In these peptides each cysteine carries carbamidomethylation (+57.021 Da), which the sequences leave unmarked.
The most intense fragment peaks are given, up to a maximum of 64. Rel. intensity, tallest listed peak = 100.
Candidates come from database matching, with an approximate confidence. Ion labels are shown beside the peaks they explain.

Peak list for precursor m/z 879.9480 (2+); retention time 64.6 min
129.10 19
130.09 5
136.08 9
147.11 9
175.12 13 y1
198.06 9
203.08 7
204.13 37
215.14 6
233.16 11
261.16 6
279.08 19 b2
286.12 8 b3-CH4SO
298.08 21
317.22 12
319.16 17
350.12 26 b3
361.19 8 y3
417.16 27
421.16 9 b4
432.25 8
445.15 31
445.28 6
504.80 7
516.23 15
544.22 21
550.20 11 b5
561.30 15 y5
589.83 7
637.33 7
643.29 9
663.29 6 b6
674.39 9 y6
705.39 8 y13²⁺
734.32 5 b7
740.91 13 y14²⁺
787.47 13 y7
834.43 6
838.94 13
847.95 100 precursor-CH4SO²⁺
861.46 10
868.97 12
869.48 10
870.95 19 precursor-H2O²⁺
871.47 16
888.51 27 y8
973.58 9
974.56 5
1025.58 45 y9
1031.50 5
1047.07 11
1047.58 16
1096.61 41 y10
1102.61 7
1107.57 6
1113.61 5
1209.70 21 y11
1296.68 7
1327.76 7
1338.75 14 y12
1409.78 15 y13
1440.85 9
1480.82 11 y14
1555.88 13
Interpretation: M(ox)MAAELAHTLLSLGER
Match confidence: favoured, 65%
Other candidates: MM(ox)AAELAHTLLSLGER, outside chance, 35%
The site of the modification is ambiguous.
Measured neutral mass: 1757.881 Da

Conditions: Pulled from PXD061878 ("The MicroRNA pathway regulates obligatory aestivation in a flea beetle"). Source organism: Psylliodes chrysocephalus. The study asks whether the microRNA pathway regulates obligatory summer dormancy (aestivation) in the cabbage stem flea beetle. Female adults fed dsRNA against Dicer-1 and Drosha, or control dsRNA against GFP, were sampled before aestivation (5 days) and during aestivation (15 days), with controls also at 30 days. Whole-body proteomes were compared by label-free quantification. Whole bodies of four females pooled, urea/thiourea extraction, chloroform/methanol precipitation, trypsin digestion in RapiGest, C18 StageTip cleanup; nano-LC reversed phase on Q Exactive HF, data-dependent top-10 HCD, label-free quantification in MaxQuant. Sample details: material: whole body, adult females (pool of 4). Peptides were produced with trypsin as the protease. Fragmentation = HCD.